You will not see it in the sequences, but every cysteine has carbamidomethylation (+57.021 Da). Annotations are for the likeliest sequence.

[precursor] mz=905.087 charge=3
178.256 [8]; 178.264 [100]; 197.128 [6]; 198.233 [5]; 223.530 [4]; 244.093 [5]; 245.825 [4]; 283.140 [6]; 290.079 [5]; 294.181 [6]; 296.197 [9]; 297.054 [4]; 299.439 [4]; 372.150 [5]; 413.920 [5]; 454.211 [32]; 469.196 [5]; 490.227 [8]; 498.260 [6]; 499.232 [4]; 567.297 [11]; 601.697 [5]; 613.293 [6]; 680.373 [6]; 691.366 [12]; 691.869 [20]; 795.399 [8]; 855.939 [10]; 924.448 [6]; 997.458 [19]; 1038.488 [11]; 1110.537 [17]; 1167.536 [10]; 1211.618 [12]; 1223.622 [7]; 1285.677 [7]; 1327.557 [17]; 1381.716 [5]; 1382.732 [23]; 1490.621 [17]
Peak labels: 294.181 is y2 +FK, 454.211 is y3 +C, 567.297 is y4 +I, 680.373 is y5 +L, 795.399 is y6 +D, 924.448 is y7 +E, 1038.488 is y8 +N, 1167.536 is y9 +E, 1327.557 is y10 +C, 1490.621 is y11 +Y, 498.260 is b5, 613.293 is b6 +D, 997.458 is b10, 1110.537 is b11 +L, 1223.622 is b12 +L, 372.150 is internal-QQD
Matches: {"IAGQQDPGTELLYCENEDLICFK": "very high, 99%"}
Formula: C117H181N29O41S2
Theoretical neutral mass: 2712.2411 Da
Matched intensity: 40%
Bonds covered: 14 of 22
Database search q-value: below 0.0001
Protein match: Adenosine 5'-monophosphoramidase HINT3 (HINT3, A0A096NY25)
Position in protein: 53-75
Measured neutral mass: 2712.239 Da
Residues whose order the peaks leave open: I1-Q5, P7-E10, F22-K23

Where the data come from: Conditions of this sample: organism: Papio (baboon). Protein digestion was performed with trypsin. Instrument = Orbitrap Fusion Lumos; fragmentation = HCD.